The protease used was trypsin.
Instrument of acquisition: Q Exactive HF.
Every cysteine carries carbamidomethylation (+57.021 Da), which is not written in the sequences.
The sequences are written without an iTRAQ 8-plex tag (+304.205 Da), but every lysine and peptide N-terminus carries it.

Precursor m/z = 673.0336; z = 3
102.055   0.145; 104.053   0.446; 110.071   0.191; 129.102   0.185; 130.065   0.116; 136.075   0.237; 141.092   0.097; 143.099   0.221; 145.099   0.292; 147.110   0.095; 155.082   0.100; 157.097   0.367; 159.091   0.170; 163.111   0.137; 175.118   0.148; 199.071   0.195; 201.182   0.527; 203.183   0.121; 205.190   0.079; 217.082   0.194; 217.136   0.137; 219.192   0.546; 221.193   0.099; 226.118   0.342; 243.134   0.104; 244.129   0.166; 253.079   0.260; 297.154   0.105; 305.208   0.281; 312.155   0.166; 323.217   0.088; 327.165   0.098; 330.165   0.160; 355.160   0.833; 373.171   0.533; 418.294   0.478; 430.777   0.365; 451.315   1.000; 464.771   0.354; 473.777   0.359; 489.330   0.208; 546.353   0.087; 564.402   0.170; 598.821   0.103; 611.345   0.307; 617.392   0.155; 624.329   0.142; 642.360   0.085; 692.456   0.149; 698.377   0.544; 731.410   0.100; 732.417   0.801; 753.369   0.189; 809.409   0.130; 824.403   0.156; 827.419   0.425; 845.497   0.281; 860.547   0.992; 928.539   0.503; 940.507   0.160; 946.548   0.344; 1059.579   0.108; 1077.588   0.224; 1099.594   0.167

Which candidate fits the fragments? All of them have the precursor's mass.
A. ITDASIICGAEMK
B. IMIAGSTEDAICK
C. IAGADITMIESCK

C, sequence IAGADITMIESCK. Ion types: b and y; matched: 2 for A, 3 for B and 13 for C.

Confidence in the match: confident
Labelled peaks: 451.315 -> y1 | 611.345 -> y2 | 698.377 -> y3 | 827.419 -> y4 | 940.507 -> y5 | 418.294 -> b1 | 489.330 -> b2 | 546.353 -> b3 | 617.392 -> b4 | 732.417 -> b5 | 845.497 -> b6 | 946.548 -> b7 | 1077.588 -> b8 | 809.409 -> y4-H2O | 928.539 -> b7-H2O | 1059.579 -> b8-H2O | 312.155 -> internal DIT-H2O | 330.165 -> internal DIT | 102.055 -> imm(E) | 104.053 -> imm(M)